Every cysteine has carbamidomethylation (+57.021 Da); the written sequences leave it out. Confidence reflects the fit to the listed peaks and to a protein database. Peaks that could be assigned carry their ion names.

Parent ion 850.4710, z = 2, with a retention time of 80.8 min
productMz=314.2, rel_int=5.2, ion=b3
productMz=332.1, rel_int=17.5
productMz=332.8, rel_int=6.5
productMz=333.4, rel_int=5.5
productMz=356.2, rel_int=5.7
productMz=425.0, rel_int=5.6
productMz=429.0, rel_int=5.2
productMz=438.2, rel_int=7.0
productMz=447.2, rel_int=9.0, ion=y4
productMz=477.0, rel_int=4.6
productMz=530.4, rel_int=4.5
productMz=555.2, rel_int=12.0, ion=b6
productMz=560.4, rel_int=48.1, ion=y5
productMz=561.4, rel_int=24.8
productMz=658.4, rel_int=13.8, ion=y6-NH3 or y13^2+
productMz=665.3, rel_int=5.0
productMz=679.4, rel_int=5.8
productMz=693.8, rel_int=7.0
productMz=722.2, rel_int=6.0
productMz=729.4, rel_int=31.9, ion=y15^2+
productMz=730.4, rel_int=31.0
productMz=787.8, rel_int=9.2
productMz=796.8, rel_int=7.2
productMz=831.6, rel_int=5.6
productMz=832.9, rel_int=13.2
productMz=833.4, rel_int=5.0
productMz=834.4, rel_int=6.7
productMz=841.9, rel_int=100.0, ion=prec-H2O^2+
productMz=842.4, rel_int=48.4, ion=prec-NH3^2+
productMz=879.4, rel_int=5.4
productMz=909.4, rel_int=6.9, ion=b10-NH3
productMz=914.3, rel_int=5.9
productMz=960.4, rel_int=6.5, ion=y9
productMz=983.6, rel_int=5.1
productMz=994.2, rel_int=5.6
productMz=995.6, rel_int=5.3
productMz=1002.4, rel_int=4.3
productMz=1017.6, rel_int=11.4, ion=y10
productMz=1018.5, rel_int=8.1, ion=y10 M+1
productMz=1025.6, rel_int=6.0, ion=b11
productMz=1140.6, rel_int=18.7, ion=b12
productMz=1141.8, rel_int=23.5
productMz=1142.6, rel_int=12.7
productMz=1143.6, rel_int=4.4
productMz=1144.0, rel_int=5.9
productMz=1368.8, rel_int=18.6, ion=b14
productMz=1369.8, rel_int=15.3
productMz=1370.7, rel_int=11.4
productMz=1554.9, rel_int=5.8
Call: IEAAGLQGSVVDIDGKK (very high, 99%)
PTMs: none | Elemental formula: C73H126N20O26 | Explained intensity: 54% | Bonds covered: 9 of 16 | Protein match: Uncharacterized protein (dsmv_2412, S7V0X4) | Protein positions: 18-34 | Organism: Desulfococcus multivorans | Precursor neutral mass: 1698.927 Da | Residues whose order the peaks leave open: I1-E2, A4-L6, S9-V11, G15-K17

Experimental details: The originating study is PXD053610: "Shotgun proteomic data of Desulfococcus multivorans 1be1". The sample is from Desulfococcus multivorans DSM 2059. Proteogenomic study of how Desulfobacteraceae sulfate-reducing bacteria achieve nutritional versatility. Desulfococcus multivorans 1be1 was grown on many single substrates (17 conditions), and whole-cell soluble proteomes from three biological replicates per substrate were profiled by shotgun LC-MS/MS to find substrate-specific and constitutive proteins. Sample details: strain: 1be1 (DSM 2059); material: cells; extract: whole-cell lysate, tryptic digest (soluble proteins, shotgun). The peptides come from proteins digested with trypsin. Spectra were acquired on Bruker Daltonics amaZon series. The fragment scans are low resolution (about ±0.5 m/z).